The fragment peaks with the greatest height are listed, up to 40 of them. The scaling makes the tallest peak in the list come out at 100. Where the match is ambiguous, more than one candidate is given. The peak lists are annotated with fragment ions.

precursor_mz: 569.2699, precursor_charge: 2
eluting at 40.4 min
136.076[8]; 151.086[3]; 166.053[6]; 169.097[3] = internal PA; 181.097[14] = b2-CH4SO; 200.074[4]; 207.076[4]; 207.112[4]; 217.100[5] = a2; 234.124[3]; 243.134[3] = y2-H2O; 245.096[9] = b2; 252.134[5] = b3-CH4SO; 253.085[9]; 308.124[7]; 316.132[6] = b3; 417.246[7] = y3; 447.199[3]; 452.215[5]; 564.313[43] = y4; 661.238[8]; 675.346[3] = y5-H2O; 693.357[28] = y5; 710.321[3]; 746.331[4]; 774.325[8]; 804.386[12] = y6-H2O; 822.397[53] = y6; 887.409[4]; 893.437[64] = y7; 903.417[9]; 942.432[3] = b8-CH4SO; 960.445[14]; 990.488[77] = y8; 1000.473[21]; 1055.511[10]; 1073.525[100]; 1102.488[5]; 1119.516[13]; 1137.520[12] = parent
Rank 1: M[+15.9949]PAEEFREL (secure, 99%)
Monoisotopic mass: 1136.5172 Da
Precursor mass error: +7.1 ppm
Organism: Homo sapiens
Order not shown by the fragments: R7-L9

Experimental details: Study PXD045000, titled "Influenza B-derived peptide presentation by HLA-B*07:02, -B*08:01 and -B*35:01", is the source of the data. Sample organism: Homo sapiens. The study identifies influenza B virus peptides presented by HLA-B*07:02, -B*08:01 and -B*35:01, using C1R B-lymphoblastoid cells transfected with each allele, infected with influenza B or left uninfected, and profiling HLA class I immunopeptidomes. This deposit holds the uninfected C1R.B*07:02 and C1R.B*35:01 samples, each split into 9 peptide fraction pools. Cryomilled cell lysis, HLA-I immunoaffinity purification with W6/32, acid elution, RP-HPLC fractionation pooled into 9 pools, iRT peptides spiked; DDA LC-MS/MS on Q Exactive Plus. Digestion: none; peptides measured without protease treatment.